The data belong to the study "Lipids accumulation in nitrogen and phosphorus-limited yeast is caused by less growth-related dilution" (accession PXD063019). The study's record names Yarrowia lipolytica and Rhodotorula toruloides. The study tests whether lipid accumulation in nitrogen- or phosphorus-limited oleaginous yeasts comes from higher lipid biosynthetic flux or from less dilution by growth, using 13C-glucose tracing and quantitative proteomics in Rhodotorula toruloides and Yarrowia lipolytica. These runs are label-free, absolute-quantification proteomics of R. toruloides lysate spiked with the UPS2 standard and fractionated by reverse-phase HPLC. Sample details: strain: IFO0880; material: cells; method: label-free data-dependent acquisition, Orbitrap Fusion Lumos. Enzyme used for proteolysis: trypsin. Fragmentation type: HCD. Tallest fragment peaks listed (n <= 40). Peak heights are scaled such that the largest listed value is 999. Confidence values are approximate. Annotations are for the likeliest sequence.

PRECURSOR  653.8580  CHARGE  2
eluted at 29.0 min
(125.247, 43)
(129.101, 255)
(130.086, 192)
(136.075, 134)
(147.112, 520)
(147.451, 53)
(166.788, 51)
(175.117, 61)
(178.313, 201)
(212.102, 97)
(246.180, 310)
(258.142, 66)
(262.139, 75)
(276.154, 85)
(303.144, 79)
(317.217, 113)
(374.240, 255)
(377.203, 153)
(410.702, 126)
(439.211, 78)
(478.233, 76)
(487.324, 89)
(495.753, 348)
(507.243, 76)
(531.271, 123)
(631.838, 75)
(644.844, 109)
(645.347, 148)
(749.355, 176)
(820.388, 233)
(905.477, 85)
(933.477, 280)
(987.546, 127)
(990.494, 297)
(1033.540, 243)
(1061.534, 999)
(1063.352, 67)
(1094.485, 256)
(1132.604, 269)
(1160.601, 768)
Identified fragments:
y_1 147.11
y_2 246.18
y_3 317.22
y_4 374.24
y_5 487.32
y_10 987.55
b_6 749.36
b_7 820.39
b_7²⁺ 410.70
b_8 933.48
b_9 990.49
b_9²⁺ 495.75
b_10 1061.53
b_10²⁺ 531.27
b_11 1160.60
y_1-H2O 129.10
y_1-NH3 130.09
b_2-NH3 303.14
a_8 905.48
a_10 1033.54
a_11 1132.60
parent-NH3²⁺ 645.35
Y immonium 136.08
Peptide: YRETAQALGAVK (high, 99%)
PTMs: none | Mass error: -2.0 ppm | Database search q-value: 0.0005 | Observed mass: 1305.701 Da | Order not fixed by the main ion series: Y1-R2, E3-Q6